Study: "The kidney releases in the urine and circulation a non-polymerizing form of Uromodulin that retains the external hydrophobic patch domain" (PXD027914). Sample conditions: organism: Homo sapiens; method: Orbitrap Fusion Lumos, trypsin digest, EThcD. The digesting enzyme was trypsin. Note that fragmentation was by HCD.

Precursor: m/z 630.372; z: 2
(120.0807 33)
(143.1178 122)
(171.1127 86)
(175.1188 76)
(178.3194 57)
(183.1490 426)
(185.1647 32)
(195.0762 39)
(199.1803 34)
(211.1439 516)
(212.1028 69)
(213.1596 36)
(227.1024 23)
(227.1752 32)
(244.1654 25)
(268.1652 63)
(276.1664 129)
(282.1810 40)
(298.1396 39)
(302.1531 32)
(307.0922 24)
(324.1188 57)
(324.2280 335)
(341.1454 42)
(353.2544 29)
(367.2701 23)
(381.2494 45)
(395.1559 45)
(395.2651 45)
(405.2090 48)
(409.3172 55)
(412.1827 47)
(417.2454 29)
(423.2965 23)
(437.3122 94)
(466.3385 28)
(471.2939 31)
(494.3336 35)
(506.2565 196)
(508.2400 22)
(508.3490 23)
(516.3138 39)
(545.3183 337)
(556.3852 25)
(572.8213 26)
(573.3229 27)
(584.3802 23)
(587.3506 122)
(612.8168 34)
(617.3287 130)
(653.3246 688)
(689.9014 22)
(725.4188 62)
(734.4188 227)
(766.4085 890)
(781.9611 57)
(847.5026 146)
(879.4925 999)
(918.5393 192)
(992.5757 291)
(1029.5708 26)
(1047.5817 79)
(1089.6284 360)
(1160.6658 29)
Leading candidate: VAPLLLFTETR (confidence 0.99)
Modifications: none
Backbone bonds with an ion: 10 of 10
Neutral mass: 1258.729 Da
Fragment matches:
120.0807	Imm-F
143.1178	a2
171.1127	b2
175.1188	y1
183.1490	PL-CO internal
199.1803	LL-CO internal
211.1439	PL internal
227.1752	LL internal
268.1652	b3
276.1664	y2
282.1810	APL internal
324.2280	PLL internal
353.2544	a4
381.2494	b4
395.2651	APLL internal
405.2090	y3
437.3122	PLLL internal
466.3385	a5
494.3336	b5
506.2565	y4
545.3183	y9 2+
584.3802	PLLLF internal
653.3246	y5
766.4085	y6
879.4925	y7
992.5757	y8
1089.6284	y9
1160.6658	y10